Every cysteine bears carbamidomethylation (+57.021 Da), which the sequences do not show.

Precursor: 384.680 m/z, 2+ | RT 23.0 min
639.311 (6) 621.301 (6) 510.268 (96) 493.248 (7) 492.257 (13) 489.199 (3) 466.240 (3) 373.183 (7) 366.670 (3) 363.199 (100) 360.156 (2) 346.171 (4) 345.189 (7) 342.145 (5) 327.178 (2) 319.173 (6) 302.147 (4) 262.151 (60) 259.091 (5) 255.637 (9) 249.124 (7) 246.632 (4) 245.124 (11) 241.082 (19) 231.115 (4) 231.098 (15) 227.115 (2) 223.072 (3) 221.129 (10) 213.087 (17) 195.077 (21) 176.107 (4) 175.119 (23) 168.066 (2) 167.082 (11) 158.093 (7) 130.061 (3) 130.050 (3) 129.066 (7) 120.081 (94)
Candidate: EEFTSR, 99%
PTMs: none; Elemental formula: C32H49N9O13; Intensity explained: 82%; Bonds covered: 5 of 5; Measured neutral mass: 767.345 Da; Order not shown by the fragments: none
Assignments:
* 363.20 = y3
* 510.27 = y4
* 120.08 = Imm-F
* 262.15 = y2
* 175.12 = y1
* 241.08 = b2-H2O
* 231.10 = a2
* 492.26 = y4-H2O
* 245.12 = y2-NH3
* 221.13 = internal-FT-CO
* 255.64 = y4++
* 345.19 = y3-H2O
* 158.09 = y1-NH3
* 249.12 = internal-FT
* 621.30 = y5-H2O
* 639.31 = y5
* 259.09 = b2
* 231.12 = internal-FT-H2O
* 246.63 = y4-H2O++
* 346.17 = y3-NH3
* 489.20 = b4-H2O

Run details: The sample was taken from Homo sapiens. Fragmentation method: HCD.